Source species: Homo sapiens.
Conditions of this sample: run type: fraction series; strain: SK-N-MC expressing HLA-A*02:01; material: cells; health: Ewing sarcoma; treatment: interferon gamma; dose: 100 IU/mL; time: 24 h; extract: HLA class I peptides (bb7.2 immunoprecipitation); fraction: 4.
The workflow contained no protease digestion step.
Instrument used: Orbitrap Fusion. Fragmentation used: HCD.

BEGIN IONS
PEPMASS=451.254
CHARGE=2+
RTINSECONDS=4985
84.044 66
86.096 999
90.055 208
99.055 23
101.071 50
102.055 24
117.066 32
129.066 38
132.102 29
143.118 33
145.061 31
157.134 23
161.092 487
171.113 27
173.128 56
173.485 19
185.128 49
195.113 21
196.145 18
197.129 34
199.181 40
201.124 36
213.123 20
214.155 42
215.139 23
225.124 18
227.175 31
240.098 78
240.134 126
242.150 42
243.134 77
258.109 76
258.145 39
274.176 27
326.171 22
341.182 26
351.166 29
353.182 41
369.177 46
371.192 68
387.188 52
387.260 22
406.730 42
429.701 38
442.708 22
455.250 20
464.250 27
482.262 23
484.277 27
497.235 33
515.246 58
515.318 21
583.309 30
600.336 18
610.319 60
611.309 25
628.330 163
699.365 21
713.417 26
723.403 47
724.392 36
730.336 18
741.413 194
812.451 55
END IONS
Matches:
#1 GSLEQLIAA [99%]
Theoretical neutral mass: 900.4916 Da
Backbone bonds with an ion: 7 of 8
From protein: DNA excision repair protein ERCC-1 (ERCC1, P07992)
Protein positions: 258-266
Organism: Homo sapiens
Order taken from the database: G1-S2
Ions assigned: 84.044 is Imm-E-18, 86.096 is Imm-L/I, 90.055 is y1, 101.071 is Imm-Q, 102.055 is Imm-E, 117.066 is a2, 145.061 is b2, 157.134 is internal-IA-28, 161.092 is y2, 173.128 is internal-SL-28, 185.128 is internal-IA, 199.181 is internal-LI-28, 201.124 is internal-SL, 214.155 is internal-QL-28, 215.139 is internal-LE-28, 225.124 is internal-LE-18, 227.175 is internal-LI, 240.098 is internal-EQ-18, 240.134 is b3-18, 242.150 is internal-QL, 243.134 is internal-LE, 258.109 is internal-EQ, 258.145 is b3, 274.176 is y3, 353.182 is internal-LEQ-18, 369.177 is b4-18, 371.192 is internal-LEQ, 387.188 is b4, 387.260 is y4, 484.277 is internal-LEQL, 497.235 is b5-18, 515.246 is b5, 515.318 is y5, 600.336 is a6, 610.319 is b6-18, 611.309 is b6-17, 628.330 is b6, 713.417 is a7, 723.403 is b7-18, 724.392 is b7-17, 741.413 is b7, 812.451 is b8